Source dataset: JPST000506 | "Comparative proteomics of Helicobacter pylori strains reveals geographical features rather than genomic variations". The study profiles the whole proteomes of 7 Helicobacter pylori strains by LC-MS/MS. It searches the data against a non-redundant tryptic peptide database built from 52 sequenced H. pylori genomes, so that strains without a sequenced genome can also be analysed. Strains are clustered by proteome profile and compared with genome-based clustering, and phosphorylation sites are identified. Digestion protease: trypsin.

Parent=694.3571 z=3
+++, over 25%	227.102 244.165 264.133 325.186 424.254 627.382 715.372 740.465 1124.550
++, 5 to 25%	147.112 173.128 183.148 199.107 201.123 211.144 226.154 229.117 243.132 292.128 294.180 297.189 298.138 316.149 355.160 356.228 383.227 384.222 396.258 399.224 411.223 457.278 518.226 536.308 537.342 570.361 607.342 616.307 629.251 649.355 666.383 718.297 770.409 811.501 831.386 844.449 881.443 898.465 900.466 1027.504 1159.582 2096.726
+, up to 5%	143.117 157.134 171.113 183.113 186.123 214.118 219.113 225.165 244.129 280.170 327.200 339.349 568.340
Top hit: [+57.0215]-AYPLNVLEPEQYAELFK - 75%
Ion assignments:
* 147.112 = y1
* 264.133 = a2
* 292.128 = b2
* 294.180 = y2
* 325.186 = internal-PLN
* 327.200 = internal-LNV
* 355.160 = internal-PEQ
* 424.254 = internal-PLNV
* 518.226 = internal-PEQY
* 536.308 = y4
* 607.342 = y5
* 616.307 = b5
* 666.383 = internal-PLNVLE
* 715.372 = b6
* 718.297 = internal-PEQYAE
* 770.409 = y6
* 881.443 = y7-NH3
* 898.465 = y7
* 1027.504 = y8
* 1124.550 = y9